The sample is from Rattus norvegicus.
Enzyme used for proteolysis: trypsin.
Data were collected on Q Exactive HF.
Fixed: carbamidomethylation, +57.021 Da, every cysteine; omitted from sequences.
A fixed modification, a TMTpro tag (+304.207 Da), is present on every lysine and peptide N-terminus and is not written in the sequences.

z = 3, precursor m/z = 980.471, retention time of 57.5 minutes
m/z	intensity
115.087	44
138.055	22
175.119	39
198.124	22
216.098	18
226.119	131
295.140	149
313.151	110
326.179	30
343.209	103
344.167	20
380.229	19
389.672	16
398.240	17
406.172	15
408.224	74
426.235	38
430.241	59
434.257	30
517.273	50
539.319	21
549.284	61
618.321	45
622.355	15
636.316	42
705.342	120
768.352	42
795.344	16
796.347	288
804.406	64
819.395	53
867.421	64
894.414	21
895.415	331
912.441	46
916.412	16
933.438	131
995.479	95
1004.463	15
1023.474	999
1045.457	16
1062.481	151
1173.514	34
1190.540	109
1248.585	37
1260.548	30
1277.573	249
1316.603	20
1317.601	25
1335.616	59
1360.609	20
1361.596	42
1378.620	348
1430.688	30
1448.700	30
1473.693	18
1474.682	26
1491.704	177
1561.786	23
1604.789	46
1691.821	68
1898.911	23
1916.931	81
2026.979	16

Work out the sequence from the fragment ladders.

Given a precursor m/z of 980.471 and a charge of 3+, the neutral mass equals 2938.391 Da.

Take water plus a proton (19.018) as the start and read the y series from the C-terminus:
y1 175.119: +156.101 = R
y3 343.209: +168.090 = a mass that would fit A + P
y4 430.241: +87.032 = S
y5 517.273: +87.032 = S
y6 618.321: +101.048 = T
y8 819.395: +201.074 = a mass that would fit N + S
y9 933.438: +114.043 = N
y10 1062.481: +129.043 = E
y11 1190.540: +128.059 = Q
y12 1277.573: +87.033 = S
y13 1378.620: +101.047 = T
y14 1491.704: +113.084 = L/I
y15 1604.789: +113.085 = L/I
y16 1691.821: +87.032 = S
y18 1916.931: +225.110 = a mass that would fit P + Q
Remainder from the last y ion to MH+: 1022.47 = a gap that this step does not resolve

Starting from a proton (1.007), the b series reads from the N-terminus:
b1 434.257: +433.250 = E with the terminal +304.21
b2 549.284: +115.027 = D
b3 636.316: +87.032 = S
b4 796.347: +160.031 = C(+57.02)
b5 895.415: +99.068 = V
b6 1023.474: +128.059 = Q
b8 1248.585: +225.111 = a mass that would fit P + Q
b9 1335.616: +87.031 = S
b10 1448.700: +113.084 = L/I
b11 1561.786: +113.086 = L/I

The steps fix EDSCVQ[gap 225.111]SLLTSQEN[gap 201.074]TSS[gap 168.090]R, where a mass stands for residues that they leave open. Read L as L or I.

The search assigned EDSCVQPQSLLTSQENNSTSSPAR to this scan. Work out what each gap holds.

225.111 = PQ (calculated 225.111)
201.074 = NS (calculated 201.075)
168.090 = PA (calculated 168.090)
Whole peptide: calculated 2938.390 Da, measured 2938.391.

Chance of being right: 99%
Annotation:
  1023.474 b6
  1378.620 y13
  895.415 b5
  796.347 b4
  1277.573 y12
  1491.704 y14
  1062.481 y10
  295.140 internal-PQS-H2O
  933.438 y9
  226.119 internal-QP
  313.151 internal-PQS
  1190.540 y11
  343.209 y3
  995.479 a6
  1916.931 y18
  1691.821 y16
  867.421 a5
  549.284 b2
  430.241 y4
  1335.616 b9
  819.395 y8
  517.273 y5
  1604.789 y15
  618.321 y6
  636.316 b3
  768.352 a4
  1361.596 y13-NH3
  175.119 y1
  426.235 internal-PQSL
  1248.585 b8
  1173.514 y11-NH3
  1260.548 y12-NH3
  326.179 y3-NH3
  434.257 b1
  1430.688 b10-H2O
  1448.700 b10
  1474.682 y14-NH3
  1317.601 b9-H2O
  1561.786 b11
  1898.911 y18-H2O
  198.124 internal-QP-CO
  539.319 internal-PQSLL
  1360.609 y13-H2O
  216.098 internal-QS
  1473.693 y14-H2O
  1045.457 y10-NH3
  916.412 y9-NH3
  2026.979 y19-H2O